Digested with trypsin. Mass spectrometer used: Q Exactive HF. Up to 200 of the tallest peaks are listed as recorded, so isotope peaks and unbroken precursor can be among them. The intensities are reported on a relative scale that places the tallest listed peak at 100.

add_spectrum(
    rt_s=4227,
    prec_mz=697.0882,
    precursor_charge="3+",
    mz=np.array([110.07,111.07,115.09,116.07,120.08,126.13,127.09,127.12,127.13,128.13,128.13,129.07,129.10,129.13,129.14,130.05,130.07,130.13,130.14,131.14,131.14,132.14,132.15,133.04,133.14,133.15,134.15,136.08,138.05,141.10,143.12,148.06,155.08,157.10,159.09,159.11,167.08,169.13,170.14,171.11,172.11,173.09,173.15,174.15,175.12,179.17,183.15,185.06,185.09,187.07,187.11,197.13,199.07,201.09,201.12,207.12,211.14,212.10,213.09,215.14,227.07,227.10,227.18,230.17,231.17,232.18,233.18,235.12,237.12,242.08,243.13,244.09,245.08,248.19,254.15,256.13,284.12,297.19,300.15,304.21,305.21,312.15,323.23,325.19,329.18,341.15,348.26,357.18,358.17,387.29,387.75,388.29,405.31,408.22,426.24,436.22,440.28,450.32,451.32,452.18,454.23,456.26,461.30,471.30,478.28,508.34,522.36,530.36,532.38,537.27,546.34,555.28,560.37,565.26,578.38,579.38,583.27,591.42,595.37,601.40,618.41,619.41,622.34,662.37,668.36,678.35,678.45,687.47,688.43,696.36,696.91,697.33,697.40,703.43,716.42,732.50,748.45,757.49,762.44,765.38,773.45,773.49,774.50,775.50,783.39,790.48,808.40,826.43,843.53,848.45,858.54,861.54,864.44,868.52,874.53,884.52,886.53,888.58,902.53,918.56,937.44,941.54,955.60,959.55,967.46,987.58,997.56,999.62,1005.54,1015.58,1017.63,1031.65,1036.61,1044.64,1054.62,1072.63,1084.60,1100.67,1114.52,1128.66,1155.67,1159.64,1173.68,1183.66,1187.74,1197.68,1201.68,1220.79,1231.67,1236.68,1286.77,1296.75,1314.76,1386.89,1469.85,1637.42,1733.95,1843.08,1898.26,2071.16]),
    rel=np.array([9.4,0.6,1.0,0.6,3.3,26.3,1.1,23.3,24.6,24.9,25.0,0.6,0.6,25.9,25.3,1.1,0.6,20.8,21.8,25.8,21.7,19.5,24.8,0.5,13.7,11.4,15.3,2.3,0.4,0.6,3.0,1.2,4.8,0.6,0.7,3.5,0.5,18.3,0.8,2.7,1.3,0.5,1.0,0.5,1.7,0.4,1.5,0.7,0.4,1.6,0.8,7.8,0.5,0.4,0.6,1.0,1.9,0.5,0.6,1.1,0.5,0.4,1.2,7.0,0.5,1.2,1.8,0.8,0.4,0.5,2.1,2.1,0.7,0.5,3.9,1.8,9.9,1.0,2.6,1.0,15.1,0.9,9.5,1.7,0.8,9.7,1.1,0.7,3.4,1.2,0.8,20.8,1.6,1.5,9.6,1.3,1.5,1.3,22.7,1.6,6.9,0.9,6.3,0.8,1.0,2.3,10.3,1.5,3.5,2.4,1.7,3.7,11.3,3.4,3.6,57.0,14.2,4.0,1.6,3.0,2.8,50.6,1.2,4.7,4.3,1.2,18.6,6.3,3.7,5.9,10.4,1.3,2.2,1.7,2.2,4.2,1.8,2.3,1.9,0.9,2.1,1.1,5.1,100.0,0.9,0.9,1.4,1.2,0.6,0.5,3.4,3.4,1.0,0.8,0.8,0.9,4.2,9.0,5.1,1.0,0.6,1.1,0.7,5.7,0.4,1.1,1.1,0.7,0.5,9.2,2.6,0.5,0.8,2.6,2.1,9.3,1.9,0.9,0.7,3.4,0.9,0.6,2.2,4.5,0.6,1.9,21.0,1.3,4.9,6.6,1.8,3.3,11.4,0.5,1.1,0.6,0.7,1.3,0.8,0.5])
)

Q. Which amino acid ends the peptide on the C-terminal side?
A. Lysine (K)

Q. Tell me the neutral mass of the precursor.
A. First m/z − 1.00728, then × 3: 2088.243 Da.

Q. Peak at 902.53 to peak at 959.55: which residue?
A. The spacing of 57.02 matches glycine (G), whose residue mass is 57.02.

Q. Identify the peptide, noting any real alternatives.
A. SVK[+304.2071]PGEGLELPVGAK[+304.2071]
Confidence: confident
Runners-up: none in contention

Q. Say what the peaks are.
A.
* 451.32 = y1 +K[+304.2071]
* 522.36 = y2 +A
* 579.38 = y3 +G
* 678.45 = y4 +V
* 775.50 = y5 +P
* 888.58 = y6 +L
* 1017.63 = y7 +E
* 1187.74 = y9 +GL
* 187.11 = b2 +SV
* 619.41 = b3 +K[+304.2071]
* 773.49 = b5 +PG
* 902.53 = b6 +E
* 959.55 = b7 +G
* 1072.63 = b8 +L
* 1201.68 = b9 +E
* 1314.76 = b10 +L
* 999.62 = y7-H2O
* 601.40 = b3-H2O
* 884.52 = b6-H2O
* 941.54 = b7-H2O
* 1054.62 = b8-H2O
* 1183.66 = b9-H2O
* 1296.75 = b10-H2O
* 159.11 = a2
* 591.42 = a3
* 874.53 = a6
* 1044.64 = a8
* 1173.68 = a9
* 1286.77 = a10
* 127.09 = internal PG-CO
* 129.07 = internal GA
* 129.10 = internal VG-CO
* 143.12 = internal GL-CO
* 155.08 = internal PG
* 157.10 = internal VG
* 169.13 = internal PV-CO
* 171.11 = internal GL
* 183.15 = internal LP-CO
* 187.07 = internal GE
* 197.13 = internal PV
* 211.14 = internal LP
* 215.14 = internal LE-CO
* 243.13 = internal LE
* 244.09 = internal GEG
* 254.15 = internal PVG
* 284.12 = internal PGE
* 300.15 = internal EGL
* 325.19 = internal PVGA
* 341.15 = internal PGEG
* 357.18 = internal GEGL
* 454.23 = internal PGEGL
* 530.36 = internal K[+304.2071]P
* 532.38 = internal VK[+304.2071]
* 583.27 = internal PGEGLE
* 305.21 = tag ion
* 126.13 = reporter
* 127.12 = reporter
* 127.13 = reporter
* 128.13 = reporter
* 128.13 = reporter
* 129.13 = reporter
* 129.14 = reporter
* 130.13 = reporter
* 130.14 = reporter
* 131.14 = reporter
* 131.14 = reporter
* 132.14 = reporter
* 132.15 = reporter
* 133.14 = reporter
* 133.15 = reporter
* 134.15 = reporter
* 170.14 = internal PV-CO isotope

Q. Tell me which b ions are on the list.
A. b2, b3, b5, b6, b7, b8, b9 and b10.

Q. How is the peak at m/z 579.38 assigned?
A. m/z 579.38 is identified as y3, representing the last 3 residues (GAK), charge 1+.